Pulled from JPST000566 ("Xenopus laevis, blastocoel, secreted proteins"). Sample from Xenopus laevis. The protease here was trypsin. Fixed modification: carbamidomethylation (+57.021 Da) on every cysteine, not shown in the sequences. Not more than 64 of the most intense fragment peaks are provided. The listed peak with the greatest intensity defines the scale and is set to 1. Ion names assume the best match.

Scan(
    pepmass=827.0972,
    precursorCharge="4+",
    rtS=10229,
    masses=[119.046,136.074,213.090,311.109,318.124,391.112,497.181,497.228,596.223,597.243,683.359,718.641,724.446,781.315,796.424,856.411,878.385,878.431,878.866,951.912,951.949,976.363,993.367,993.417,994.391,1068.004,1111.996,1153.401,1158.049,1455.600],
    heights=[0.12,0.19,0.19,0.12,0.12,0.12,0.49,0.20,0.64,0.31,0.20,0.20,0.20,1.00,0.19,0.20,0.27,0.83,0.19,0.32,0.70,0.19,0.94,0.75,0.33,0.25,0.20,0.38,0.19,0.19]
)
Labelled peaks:
immonium Y: 136.074
y2-NH3: 318.124
y8(2+): 497.181
y4: 596.223
b12(2+): 683.359
y6: 781.315
b7: 796.424
b15(2+): 878.385
b16(2+): 951.912
y8-NH3: 976.363
y8: 993.367
y9: 1153.401
Assignment: TPALRQEARDVQCDDM[Oxidation]YSCPDGQTCCR
Estimated probability: 90%
Modifications: oxidation on M16 | Bonds covered: 8 of 26 | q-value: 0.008 | Protein's organism: Xenopus laevis | Order not fixed by the main ion series: T1-E7, A8-Q12, C13-D15, Y17-S18, P20-D21, G22-Q23, T24-R27